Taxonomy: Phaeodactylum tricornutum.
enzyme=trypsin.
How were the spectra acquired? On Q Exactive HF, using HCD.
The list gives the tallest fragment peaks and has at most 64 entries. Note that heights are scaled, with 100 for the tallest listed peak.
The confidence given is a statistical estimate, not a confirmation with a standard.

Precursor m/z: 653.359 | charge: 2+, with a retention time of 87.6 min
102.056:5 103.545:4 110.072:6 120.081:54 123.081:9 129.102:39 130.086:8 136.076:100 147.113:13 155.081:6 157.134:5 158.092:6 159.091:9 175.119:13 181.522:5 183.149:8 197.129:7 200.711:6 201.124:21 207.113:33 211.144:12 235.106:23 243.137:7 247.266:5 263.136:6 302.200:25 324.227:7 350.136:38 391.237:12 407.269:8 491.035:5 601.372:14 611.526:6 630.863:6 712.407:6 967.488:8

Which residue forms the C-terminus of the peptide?
Lysine [K].

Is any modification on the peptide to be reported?
No reportable modification.

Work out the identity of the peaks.
102.056 imm(E), 129.102 y1-H2O, 130.086 y1-NH3, 136.076 imm(Y), 147.113 y1, 183.149 int. PI-CO, 207.113 a2, 211.144 int. PI, 235.106 b2, 324.227 int. PII, 350.136 b3, 391.237 y3, 601.372 y5, 712.407 y6-H2O

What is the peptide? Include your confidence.
AYDLIEPIIMK
Certainty: 99%

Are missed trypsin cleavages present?
No.